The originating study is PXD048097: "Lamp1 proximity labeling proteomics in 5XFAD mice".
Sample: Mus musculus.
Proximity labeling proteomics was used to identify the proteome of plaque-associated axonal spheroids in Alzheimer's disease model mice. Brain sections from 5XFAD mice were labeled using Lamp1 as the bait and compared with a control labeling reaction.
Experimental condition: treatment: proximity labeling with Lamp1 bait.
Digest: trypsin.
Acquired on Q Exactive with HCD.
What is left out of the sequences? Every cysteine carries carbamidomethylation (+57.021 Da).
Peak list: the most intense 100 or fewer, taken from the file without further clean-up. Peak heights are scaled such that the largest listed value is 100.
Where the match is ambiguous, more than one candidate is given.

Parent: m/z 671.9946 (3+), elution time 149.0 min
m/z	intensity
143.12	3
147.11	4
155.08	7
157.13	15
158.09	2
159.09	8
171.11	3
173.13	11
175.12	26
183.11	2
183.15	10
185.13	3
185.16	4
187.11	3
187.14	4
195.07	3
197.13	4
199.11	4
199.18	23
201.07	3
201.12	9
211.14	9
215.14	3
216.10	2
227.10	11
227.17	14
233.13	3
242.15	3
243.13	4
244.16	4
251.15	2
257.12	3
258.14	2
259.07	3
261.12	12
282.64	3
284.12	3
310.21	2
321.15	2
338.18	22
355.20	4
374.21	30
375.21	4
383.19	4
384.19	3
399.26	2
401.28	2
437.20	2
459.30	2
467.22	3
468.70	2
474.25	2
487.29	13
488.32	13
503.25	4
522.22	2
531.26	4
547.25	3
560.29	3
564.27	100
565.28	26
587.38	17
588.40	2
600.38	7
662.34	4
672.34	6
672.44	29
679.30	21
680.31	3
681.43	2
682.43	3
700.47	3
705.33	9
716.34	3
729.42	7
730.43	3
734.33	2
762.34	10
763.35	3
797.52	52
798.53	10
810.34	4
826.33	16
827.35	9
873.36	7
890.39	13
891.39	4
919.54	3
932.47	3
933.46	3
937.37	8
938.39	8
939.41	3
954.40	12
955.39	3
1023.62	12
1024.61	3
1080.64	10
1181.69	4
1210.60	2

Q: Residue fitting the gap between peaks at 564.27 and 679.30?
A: Measured gap 115.03 versus residue mass 115.03: a match to aspartate (D).

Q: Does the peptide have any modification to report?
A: Yes; oxidation on M3 and oxidation on M11.

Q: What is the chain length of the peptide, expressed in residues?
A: Its length is 16 residues.

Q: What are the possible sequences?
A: LLM[+15.9949]LIEMSLQM[+15.9949]DPEYR
Probability: 0.95

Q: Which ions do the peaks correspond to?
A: 158.09 -> y(1)-NH3 | 173.13 -> internal SL-CO | 175.12 -> y(1) | 183.11 -> internal SL-H2O | 199.11 -> internal PE-CO | 199.18 -> a(2) | 201.12 -> internal SL | 215.14 -> internal IE-CO | 227.10 -> internal PE | 227.17 -> b(2) | 233.13 -> internal LM[+15.9949]-CO | 243.13 -> internal IE | 261.12 -> internal LM[+15.9949] | 282.64 -> y(4)++ | 310.21 -> b(3)-CH4SO | 321.15 -> y(2)-NH3 | 338.18 -> y(2) | 374.21 -> b(3) | 375.21 -> b(3) iso1 | 459.30 -> a(4) | 467.22 -> y(3) | 468.70 -> y(7)-H2O++ | 487.29 -> b(4) | 503.25 -> internal M[+15.9949]LIE | 547.25 -> y(4)-NH3 | 564.27 -> y(4) | 565.28 -> y(4) iso1 | 600.38 -> b(5) | 679.30 -> y(5) | 680.31 -> y(5) iso1 | 729.42 -> b(6) | 762.34 -> y(6)-CH4SO | 763.35 -> y(6)-CH4SO iso1 | 826.33 -> y(6) | 937.37 -> y(7)-NH3 | 954.40 -> y(7) | 955.39 -> y(7) iso1
Probably mixed in: ALGGASGGYTTGPEPLVSLLR/3 at m/z 672.70, with 185.13 -> b(2) | 242.15 -> b(3) | 401.28 -> y(3) | 488.32 -> y(4) | 587.38 -> y(5) | 700.47 -> y(6) | 797.52 -> y(7) | 1023.62 -> y(9) | 1080.64 -> y(10) | 1181.69 -> y(11)